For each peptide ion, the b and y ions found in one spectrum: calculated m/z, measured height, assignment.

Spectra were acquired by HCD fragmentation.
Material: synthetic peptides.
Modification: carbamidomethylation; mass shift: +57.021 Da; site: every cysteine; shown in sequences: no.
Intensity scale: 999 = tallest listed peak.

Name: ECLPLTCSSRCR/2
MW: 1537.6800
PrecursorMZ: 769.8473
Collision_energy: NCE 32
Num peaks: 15
175.119 190 y1
290.081 844 b2
335.150 117 y2
403.165 161 b3
463.700 48 y7^2
500.217 29 b4
568.769 999 y9^2
625.311 253 y10^2
665.315 49 y5
705.326 758 y11^2
825.345 55 y6
926.393 66 y7
1136.530 266 y9
1204.545 45 b10
1364.576 83 b11

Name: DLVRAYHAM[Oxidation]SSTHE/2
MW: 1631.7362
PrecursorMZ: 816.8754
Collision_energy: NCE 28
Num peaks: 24
229.118 34 b2
285.119 999 y2
386.167 245 y3
473.199 184 y4
484.288 102 b4
537.263 45 b9^2
560.231 242 y5
580.779 38 b10^2
624.296 42 b11^2
653.286 85 y11^2
674.819 123 b12^2
702.820 132 y12^2
718.388 306 b6
743.349 787 b13^2
759.362 544 y13^2
778.304 282 y7
855.447 378 b7
915.362 144 y8
926.484 233 b8
1073.520 170 b9
1149.463 88 y10
1160.552 86 b10
1247.584 101 b11
1348.631 340 b12

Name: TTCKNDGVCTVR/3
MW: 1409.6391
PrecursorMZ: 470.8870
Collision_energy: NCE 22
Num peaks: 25
203.103 242 b2
268.136 274 y4^2
274.187 34 y2
317.671 42 y5^2
346.181 17 y6^2
360.653 35 b6^2
363.133 5 b3
375.235 160 y3
389.163 112 b7^2
403.695 6 y7^2
438.698 125 b8^2
491.228 11 b4
518.713 23 b9^2
524.764 65 y9^2
535.266 987 y4
604.779 999 y10^2
605.271 573 b5
634.334 61 y5
655.303 225 y11^2
691.356 48 y6
720.298 24 b6
777.320 284 b7
806.383 21 y7
876.388 72 b8
920.425 24 y8

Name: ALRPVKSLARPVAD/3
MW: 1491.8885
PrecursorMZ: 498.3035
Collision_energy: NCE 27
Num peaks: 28
134.045 598 y1
185.128 80 b2
205.082 355 y2
269.179 6 b5^2
333.227 221 b6^2
341.230 273 b3
371.216 52 y7^2
376.742 572 b7^2
401.203 196 y4
414.732 131 y8^2
433.285 321 b8^2
438.282 23 b4
468.803 32 b9^2
478.780 135 y9^2
537.351 983 b5
546.854 225 b10^2
557.304 182 y5
576.840 36 y11^2
628.341 999 y6
644.914 503 b12^2
654.891 91 y12^2
665.446 785 b6
680.433 659 b13^2
711.433 29 y13^2
741.425 406 y7
752.478 60 b7
828.457 704 y8
956.552 25 y9

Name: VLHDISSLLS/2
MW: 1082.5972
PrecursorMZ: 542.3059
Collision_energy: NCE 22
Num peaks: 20
106.050 67 y1
213.160 5 b2
219.134 257 y2
332.218 7 y3
350.219 8 b3
376.701 12 b7^2
419.250 175 y4
433.243 358 b8^2
436.230 5 y8^2
465.246 8 b4
489.785 300 b9^2
506.282 7 y5
578.330 39 b5
619.366 3 y6
665.362 41 b6
734.393 74 y7
752.394 134 b7
865.478 999 b8
871.452 5 y8
978.562 125 b9

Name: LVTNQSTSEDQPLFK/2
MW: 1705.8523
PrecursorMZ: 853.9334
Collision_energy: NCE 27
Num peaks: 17
147.113 205 y1
213.160 529 b2
294.181 353 y2
314.207 210 b3
428.250 110 b4
504.318 859 y4
632.377 277 y5
747.404 235 y6
747.857 122 y13^2
831.421 93 b8
876.446 198 y7
963.478 487 y8
1064.526 657 y9
1151.558 999 y10
1279.616 191 y11
1393.659 193 y12
1494.707 311 y13

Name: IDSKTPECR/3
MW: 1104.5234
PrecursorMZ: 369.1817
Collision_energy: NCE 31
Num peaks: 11
175.119 242 y1
229.118 22 b2
281.126 83 y4^2
331.650 13 y5^2
335.150 127 y2
395.697 23 y6^2
464.192 25 y3
496.727 14 y8^2
561.245 999 y4
662.293 539 y5
790.388 20 y6

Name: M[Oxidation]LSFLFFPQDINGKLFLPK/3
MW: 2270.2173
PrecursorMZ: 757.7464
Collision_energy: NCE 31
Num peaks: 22
147.113 78 y1
244.166 998 y2
261.127 821 b2
348.159 177 b3
357.250 143 y3
504.318 67 y4
608.311 43 b5
617.402 45 y5
636.869 29 y11^2
685.396 999 y12^2
758.930 437 y13^2
802.519 88 y7
832.464 104 y14^2
889.006 42 y15^2
916.561 187 y8
962.540 40 y16^2
1006.056 97 y17^2
1014.537 84 b17^2
1029.646 111 y9
1144.672 175 y10
1272.731 36 y11
1369.784 431 y12